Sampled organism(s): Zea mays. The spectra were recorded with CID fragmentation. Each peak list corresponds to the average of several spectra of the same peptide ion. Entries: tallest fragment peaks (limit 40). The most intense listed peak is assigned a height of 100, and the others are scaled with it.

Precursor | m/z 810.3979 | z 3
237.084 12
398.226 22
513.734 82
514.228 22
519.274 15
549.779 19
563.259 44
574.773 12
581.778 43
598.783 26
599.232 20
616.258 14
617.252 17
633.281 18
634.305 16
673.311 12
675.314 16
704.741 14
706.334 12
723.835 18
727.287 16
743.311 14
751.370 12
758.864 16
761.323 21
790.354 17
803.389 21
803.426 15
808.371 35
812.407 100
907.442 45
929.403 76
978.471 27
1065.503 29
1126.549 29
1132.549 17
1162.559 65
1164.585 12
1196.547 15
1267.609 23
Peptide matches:
#1 LPDSSSSSPAPVAAPSAVANSSSSQK - strong, 90%
Calculated mass: 2428.1718 Da
Intensity explained: 39%
Stretches of unproven order: L1-S8, P9-A10, P11-A13, A19-K26
Labelled peaks:
y_8	808.371
y_9	907.442
y_10	978.471
y_11	1065.503
y_12	1162.559
y_12^2	581.778
b_8	761.323
b_10	929.403
b_13	1196.547
b_14	1267.609
y_8-H2O	790.354
b_8-H2O	743.311